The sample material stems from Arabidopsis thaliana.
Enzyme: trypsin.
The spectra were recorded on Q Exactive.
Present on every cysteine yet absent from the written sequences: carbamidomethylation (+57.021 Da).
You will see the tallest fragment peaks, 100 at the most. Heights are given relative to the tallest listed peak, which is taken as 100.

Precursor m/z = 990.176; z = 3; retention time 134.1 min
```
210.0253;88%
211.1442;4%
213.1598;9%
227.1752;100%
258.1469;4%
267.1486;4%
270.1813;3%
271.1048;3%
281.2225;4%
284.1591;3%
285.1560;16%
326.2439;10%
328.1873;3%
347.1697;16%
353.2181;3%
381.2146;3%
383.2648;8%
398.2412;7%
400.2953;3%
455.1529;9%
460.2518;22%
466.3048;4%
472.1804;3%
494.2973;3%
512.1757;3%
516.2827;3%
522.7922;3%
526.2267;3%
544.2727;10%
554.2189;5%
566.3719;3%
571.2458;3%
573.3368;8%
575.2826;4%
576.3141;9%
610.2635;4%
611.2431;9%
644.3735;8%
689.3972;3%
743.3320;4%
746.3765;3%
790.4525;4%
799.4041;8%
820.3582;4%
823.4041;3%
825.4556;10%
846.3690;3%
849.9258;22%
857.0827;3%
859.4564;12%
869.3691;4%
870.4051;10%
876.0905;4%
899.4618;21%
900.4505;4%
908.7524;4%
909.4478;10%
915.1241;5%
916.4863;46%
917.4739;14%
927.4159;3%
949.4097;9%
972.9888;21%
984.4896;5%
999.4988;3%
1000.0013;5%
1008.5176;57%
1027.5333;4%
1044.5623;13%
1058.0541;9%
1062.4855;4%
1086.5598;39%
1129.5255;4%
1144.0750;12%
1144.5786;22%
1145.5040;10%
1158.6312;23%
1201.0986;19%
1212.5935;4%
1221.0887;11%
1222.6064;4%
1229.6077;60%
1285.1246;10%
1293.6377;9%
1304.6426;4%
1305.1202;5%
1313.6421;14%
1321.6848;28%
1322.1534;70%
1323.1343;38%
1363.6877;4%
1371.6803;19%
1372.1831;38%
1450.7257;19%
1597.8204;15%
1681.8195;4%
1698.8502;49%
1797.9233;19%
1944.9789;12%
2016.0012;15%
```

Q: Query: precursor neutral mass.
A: Result 2967.506 Da; calc: (m/z − 1.00728) × 3.

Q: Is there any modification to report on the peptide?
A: No, nothing to report.

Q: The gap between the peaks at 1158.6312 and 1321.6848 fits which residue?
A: The spacing comes out at 163.0536. That corresponds to tyrosine (Y), residue mass 163.0633.

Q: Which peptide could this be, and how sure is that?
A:
#1 ILVGQGNDGVAFVTFEYNKGSQAILGDR	confident, 99%

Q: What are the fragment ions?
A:
int(LV) 213.16
b2+ 227.18
int(LVG) 270.18
int(VGQ) 285.16
b3+ 326.24
y3+ 347.17
b4+ 383.26
int(LVGQ) 398.24
y4+ 460.25
b5-NH3+ 494.30
y10++ 522.79
y5+ 573.34
y6+ 644.37
y14++ 799.40
y15++ 849.93
y8+ 859.46
y16++ 899.46
y9+ 916.49
y17++ 972.99
prec-NH3+++ 984.49
y18-H2O++ 999.50
y18-NH3++ 1000.00
y18++ 1008.52
y19++ 1058.05
y20++ 1086.56
y21++ 1144.08
y21++ isotope 1144.58
y11+ 1158.63
y22++ 1201.10
y23-NH3++ 1221.09
y23++ 1229.61
y24-NH3++ 1285.12
y24++ 1293.64
y12-NH3+ 1304.64
y25-NH3++ 1313.64
y12+ 1321.68
y25++ 1322.15
y26++ 1371.68
y26++ isotope 1372.18
y13+ 1450.73
y14+ 1597.82
y15-NH3+ 1681.82
y15+ 1698.85
y16+ 1797.92
y17+ 1944.98
y18+ 2016.00

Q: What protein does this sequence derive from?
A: Myrosinase-binding protein 2 (F-ATMBP, Q9SAV1), residues 515 to 542 (not unique: other genes encoding it, 2).

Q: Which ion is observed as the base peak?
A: m/z 227.1752 represents b2+, namely the first 2 residues (IL), charge 1+.

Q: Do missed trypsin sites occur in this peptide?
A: Missed cleavage count: 1; located after K19.